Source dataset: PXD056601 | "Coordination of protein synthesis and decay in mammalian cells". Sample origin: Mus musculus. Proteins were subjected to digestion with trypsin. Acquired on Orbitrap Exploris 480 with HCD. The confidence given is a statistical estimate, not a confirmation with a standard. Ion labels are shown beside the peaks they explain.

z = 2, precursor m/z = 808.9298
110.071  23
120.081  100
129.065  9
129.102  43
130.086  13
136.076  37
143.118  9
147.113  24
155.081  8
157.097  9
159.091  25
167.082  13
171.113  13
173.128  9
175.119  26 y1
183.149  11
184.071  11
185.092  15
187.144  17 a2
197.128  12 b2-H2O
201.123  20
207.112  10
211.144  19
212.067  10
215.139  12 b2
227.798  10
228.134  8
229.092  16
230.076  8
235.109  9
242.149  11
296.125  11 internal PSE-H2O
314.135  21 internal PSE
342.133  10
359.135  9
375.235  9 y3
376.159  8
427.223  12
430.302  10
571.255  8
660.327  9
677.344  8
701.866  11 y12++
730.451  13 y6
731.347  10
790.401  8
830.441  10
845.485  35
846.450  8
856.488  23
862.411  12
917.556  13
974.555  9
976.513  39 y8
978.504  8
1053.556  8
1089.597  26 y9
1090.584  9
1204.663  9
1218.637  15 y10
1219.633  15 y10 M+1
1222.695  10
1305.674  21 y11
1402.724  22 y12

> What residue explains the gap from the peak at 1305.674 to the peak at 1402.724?
Observed difference: 97.050. Matching residue: proline (P). Residue mass: 97.053.

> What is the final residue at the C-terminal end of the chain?
Arginine, written R.

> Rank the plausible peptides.
ITPSELMDEIISIR
Confidence: 99%

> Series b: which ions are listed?
b2.

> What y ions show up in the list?
y1, y3, y6, y8, y9, y10, y11 and y12.

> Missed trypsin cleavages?
Missed sites: 0.

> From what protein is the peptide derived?
Myoferlin (Myof, Q69ZN7), residues 251 to 264.